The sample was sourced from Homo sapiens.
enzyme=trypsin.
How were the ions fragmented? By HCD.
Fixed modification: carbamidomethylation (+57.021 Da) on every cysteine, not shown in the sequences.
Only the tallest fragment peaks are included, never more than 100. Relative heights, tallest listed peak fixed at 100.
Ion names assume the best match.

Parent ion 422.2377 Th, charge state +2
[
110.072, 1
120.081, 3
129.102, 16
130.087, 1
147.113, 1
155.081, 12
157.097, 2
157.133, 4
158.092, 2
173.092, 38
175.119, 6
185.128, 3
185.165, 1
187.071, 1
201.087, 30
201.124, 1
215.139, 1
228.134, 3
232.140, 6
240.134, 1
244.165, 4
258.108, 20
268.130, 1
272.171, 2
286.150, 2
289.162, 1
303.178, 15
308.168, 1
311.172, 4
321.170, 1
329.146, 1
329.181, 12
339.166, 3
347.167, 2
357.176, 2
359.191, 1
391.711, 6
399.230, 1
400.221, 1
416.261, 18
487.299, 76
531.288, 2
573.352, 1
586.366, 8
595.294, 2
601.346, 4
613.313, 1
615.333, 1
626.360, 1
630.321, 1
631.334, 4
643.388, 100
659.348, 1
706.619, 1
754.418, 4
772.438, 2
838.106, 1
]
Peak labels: y(7) = 643.388, y(5) = 487.299, a(2) = 173.092, b(2) = 201.087, b(3) = 258.108, y(4) = 416.261, internal-GV-CO = 129.102, y(3) = 303.178, a(4) = 329.181, y(6) = 586.366, y(2) = 232.140, y(1) = 175.119, internal-AL-CO = 157.133, y(8)-H2O = 754.418, internal-GVA = 228.134, b(4)-H2O = 339.166, internal-AL = 185.128, y(8) = 772.438, y(3)-NH3 = 286.150, b(4) = 357.176, internal-GV = 157.097, y(1)-NH3 = 158.092, internal-EG = 187.071, y(4)-NH3 = 399.230, y(7)-NH3 = 626.360
Best candidate: AEGVALAGR
Probability: 99%
Calculated mass: 842.4610 Da; Backbone bonds with an ion: 8 of 8; Taxon: Homo sapiens; Residues whose order the peaks leave open: none